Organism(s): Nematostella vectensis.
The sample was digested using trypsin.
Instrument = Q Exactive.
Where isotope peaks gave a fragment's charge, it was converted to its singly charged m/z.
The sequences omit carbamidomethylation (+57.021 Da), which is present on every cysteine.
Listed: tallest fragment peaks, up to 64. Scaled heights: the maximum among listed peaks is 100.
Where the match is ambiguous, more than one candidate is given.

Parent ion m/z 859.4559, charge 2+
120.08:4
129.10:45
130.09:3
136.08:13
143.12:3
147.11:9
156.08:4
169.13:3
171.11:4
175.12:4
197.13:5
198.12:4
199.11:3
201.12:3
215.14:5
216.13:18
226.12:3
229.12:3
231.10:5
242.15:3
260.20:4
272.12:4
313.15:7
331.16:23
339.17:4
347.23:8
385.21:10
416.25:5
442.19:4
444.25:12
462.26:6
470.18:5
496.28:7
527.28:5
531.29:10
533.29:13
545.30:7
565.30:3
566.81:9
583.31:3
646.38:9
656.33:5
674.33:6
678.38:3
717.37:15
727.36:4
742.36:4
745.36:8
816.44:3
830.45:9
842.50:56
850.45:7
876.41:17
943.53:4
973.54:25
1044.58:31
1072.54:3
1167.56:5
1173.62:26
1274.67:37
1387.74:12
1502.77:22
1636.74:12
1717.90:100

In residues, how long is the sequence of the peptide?
Residue count: 16.

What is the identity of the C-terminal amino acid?
K (lysine).

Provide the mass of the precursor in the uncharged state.
Computed: 1716.897 Da. Method: (m/z − 1.00728) × 2.

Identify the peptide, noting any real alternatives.
SKDLTEAMPVIADSIK (high, 99%)

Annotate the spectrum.
y1 (147.11), y2 (260.20), y3 (347.23), y4 (462.26), y5 (533.29), y6 (646.38), y8 (842.50), y9 (973.54), y10 (1044.58), y11 (1173.62), y12 (1274.67), y13 (1387.74), y14 (1502.77), b2 (216.13), b3 (331.16), b4 (444.25), b5 (545.30), b6 (674.33), b7 (745.36), b8 (876.41), b10 (1072.54), y1-H2O (129.10), y1-NH3 (130.09), b2-H2O (198.12), b2-NH3 (199.11), b3-H2O (313.15), b5-H2O (527.28), b6-H2O (656.33), b7-H2O (727.36), a4 (416.25), p-H2O^2 (850.45), p (1717.90), PV-CO internal (169.13), PV internal (197.13), SI internal (201.12), LT internal (215.14), DL internal (229.12), TE internal (231.10), PVIAD internal (496.28), PVIADS internal (583.31)

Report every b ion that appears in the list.
b2, b3, b4, b5, b6, b7, b8 and b10.